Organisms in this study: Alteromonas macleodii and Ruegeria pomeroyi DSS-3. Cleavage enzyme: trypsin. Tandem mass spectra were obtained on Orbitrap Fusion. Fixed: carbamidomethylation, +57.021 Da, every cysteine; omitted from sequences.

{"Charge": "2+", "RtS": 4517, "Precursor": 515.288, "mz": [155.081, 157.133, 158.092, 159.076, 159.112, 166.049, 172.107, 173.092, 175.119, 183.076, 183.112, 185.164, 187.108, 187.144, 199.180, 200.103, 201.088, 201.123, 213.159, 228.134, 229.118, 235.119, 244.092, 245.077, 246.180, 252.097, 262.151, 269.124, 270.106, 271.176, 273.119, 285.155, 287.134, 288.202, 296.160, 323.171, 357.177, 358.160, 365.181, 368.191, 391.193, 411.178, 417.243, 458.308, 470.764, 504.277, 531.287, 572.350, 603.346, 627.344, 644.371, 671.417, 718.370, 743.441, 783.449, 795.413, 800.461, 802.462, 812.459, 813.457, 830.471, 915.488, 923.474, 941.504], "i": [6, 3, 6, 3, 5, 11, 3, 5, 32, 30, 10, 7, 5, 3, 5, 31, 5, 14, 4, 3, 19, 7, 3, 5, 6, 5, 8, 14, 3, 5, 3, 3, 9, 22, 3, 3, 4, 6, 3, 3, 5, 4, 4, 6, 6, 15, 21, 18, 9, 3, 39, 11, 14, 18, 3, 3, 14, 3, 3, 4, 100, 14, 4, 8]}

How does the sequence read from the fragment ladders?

At charge 2+, a precursor m/z of 515.288 gives a neutral mass of 1028.561 Da.

The y ions, taken from the C-terminus, build up from water plus a proton (19.018):
y1 175.119: +156.101 = R
y2 288.202: +113.083 = L/I
y3 417.243: +129.041 = E
y4 531.287: +114.044 = N
y5 644.371: +113.084 = L/I
y6 743.441: +99.070 = V
y7 830.471: +87.030 = S
Difference between MH+ and the last y ion: 199.10 = maybe A + Q; order not shown

b-ion series, N-terminus onward, starting at 1.007 (a proton):
b2 200.103: +199.096 = maybe A + Q; order not shown
b3 287.134: +87.031 = S

These singly charged ions give only part of the sequence: (199.096 Da)SVLNELR. Mass does not tell L from I, so L stands for either.

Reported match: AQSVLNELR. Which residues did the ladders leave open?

The gap of 199.096 is AQ, calculated 199.096.
Total: 1028.561 Da calculated, 1028.561 Da from the precursor.

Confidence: 0.99
Peaks accounted for:
y1-17	158.092
internal SV-28	159.112
a2	172.107
y1	175.119
b2-17	183.076
internal VL-28	185.164
internal SV	187.108
b2	200.103
internal VL	213.159
internal LN	228.134
internal NE	244.092
b3-18	269.124
b3-17	270.106
y2-17	271.176
b3	287.134
y2	288.202
internal LNE	357.177
b4-18	368.191
y3	417.243
y8-18^2+	470.764
y4	531.287
y5-17	627.344
y5	644.371
y6	743.441
y7-18	812.459
y7	830.471
y8-17	941.504